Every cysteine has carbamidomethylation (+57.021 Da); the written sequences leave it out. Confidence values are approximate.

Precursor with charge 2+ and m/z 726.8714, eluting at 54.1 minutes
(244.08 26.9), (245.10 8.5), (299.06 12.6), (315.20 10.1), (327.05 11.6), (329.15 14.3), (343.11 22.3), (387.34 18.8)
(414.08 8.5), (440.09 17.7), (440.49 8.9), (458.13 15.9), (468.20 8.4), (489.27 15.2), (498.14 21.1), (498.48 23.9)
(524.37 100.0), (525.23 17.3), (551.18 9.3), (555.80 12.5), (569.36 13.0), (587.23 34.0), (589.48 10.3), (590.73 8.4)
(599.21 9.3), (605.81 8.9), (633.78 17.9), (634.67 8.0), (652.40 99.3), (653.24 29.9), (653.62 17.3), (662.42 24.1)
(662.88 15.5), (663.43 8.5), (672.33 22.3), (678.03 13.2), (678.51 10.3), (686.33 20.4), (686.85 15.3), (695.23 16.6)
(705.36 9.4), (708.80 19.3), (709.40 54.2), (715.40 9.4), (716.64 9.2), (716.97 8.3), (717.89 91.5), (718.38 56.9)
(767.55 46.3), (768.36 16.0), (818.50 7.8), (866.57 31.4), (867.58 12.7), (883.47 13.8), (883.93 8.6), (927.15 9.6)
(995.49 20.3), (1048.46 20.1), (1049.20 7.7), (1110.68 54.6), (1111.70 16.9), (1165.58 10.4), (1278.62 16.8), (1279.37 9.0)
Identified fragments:
387.34 y3 +VLR
524.37 y4 +H
652.40 y5 +K
767.55 y6 +D
866.57 y7 +V
995.49 y8 +E
498.48 y8^2
1110.68 y9 +D
555.80 y9^2
662.42 y12^2 +GGV
244.08 b3 +(ac)-SGG
343.11 b4 +V
458.13 b5 +D
587.23 b6 +E
686.33 b7 +V
1165.58 b11
1278.62 b12 +L
1048.46 b10-H2O
315.20 a4
717.89 prec-H2O^2
525.23 y4 isotope
653.24 y5 isotope
768.36 y6 isotope
867.58 y7 isotope
1111.70 y9 isotope
Possible identities:
1. (ac)-SGGVDEVDKHVLR, 0.99
Modified residues: acetylation on the N-terminus | Chemical formula: C61H101N19O22 | Theoretical neutral mass: 1451.7369 Da | Precursor mass error: -5.9 ppm | Backbone bonds with an ion: 11 of 12 | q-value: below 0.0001 | Protein match: Mitogen-activated protein kinase (AB1Y20_002178, A0AB34J770) | Location: 2-14 | Protein's organism: Prymnesium parvum

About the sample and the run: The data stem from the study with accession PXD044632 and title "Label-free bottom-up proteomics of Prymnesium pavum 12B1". Sample organism: Prymnesium parvum. The sample: strain: 12B1; material: lyophilized cell pellet; extract: tryptic peptides (urea/SDS lysate). The sample was digested using trypsin. Spectra from Orbitrap Fusion, fragmentation method CID. Fragment m/z values are accurate only to about 0.5.